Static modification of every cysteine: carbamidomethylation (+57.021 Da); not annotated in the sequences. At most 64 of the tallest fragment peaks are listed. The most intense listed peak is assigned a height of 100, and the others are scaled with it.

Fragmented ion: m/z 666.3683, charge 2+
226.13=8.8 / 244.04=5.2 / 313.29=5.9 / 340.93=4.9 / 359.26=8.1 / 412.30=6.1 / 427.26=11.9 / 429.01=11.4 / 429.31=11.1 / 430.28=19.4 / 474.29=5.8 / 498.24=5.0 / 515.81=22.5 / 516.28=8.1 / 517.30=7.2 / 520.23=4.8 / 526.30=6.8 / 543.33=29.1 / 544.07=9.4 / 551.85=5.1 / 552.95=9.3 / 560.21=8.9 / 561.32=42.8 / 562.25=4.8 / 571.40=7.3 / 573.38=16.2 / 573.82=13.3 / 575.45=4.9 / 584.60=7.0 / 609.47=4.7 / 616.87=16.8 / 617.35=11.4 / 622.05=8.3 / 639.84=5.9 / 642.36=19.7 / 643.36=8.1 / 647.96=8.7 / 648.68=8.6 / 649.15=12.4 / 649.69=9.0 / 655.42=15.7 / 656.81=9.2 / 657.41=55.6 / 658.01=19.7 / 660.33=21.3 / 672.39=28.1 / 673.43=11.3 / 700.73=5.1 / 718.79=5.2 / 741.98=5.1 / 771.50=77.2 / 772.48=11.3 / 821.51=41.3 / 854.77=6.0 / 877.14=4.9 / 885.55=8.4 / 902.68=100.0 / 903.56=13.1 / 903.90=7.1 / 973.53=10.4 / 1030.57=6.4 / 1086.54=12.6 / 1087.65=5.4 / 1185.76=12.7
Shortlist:
1) VSDKMVPSELVK 99%
Molecular formula: C58H102N14O19S
Bonds covered: 10 of 11
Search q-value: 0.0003
Neutral mass: 1330.722 Da
Interpreted peaks:
359.26 → y3 +LVK
575.45 → y5 +SE
672.39 → y6 +P
771.50 → y7 +V
902.68 → y8 +M
1030.57 → y9 +K
515.81 → y9^2
573.38 → y10^2 +D
616.87 → y11^2 +S
430.28 → b4
561.32 → b5 +M
660.33 → b6 +V
973.53 → b9 +PSE
1086.54 → b10 +L
1185.76 → b11 +V
655.42 → y6-NH3
885.55 → y8-NH3
412.30 → b4-H2O
543.33 → b5-H2O
642.36 → b6-H2O
657.41 → p-H2O^2
562.25 → b5 isotope
673.43 → y6 isotope
772.48 → y7 isotope
903.56 → y8 isotope
1087.65 → b10 isotope

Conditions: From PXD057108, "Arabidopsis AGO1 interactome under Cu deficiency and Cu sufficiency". The material is from Arabidopsis thaliana. The study searches for proteins interacting with ARGONAUTE 1 (AGO1) in Arabidopsis seedlings grown under copper deficiency or copper sufficiency. Twin-Strep-tagged AGO1 complexes from independent transgenic lines were affinity purified and identified by tandem MS, with a TST-GFP line as a control for nonspecific binding. Experimental condition: strain: Col-0; material: seedlings; time: 12 days growth; extract: Strep-Tactin affinity purification of TST-AGO1 complexes. The enzyme used for digestion was trypsin. MS/MS on Orbitrap Fusion, fragmentation by CID. Fragment tolerance: 0.5 m/z.